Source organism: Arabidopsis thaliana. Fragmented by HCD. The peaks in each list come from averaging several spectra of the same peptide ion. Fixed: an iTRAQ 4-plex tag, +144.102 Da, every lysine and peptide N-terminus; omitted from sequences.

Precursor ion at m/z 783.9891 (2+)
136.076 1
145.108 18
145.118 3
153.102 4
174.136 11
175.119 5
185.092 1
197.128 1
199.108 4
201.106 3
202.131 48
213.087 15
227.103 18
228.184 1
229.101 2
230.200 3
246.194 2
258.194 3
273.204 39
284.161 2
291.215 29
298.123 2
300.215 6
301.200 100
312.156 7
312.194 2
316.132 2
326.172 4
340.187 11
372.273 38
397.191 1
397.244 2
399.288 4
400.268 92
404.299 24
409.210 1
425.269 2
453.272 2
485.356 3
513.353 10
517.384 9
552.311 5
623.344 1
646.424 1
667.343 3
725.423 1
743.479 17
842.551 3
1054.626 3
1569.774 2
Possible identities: {"GVVLPDVPEILK": "high, 99%"}
Modifications: only the fixed ones
Theoretical neutral mass: 1565.9636 Da
Explained intensity: 89%
Backbone bonds with an ion: 10 of 11
Source protein: Ferredoxin--nitrite reductase, chloroplastic (NIR1, Q39161)
Protein positions: 173-184
Protein's organism: Arabidopsis thaliana
Order not shown by the fragments: P5-D6
Peaks accounted for: cleaved tag at 145.108; a1 at 174.136; int(PD-CO) at 185.092; int(VP) at 197.128; int(PE-CO) at 199.108; b1 at 202.131; int(PD) at 213.087; int(PE) at 227.103; a2 at 273.204; y1 at 291.215; b2 at 301.200; int(PDV) at 312.156; int(LPD) at 326.172; int(PEI) at 340.187; a3 at 372.273; b3 at 400.268; y2 at 404.299; int(PDVP) at 409.210; int(PEIL) at 453.272; a4 at 485.356; b4 at 513.353; y3 at 517.384; y4 at 646.424; y5 at 743.479; y6 at 842.551; y8 at 1054.626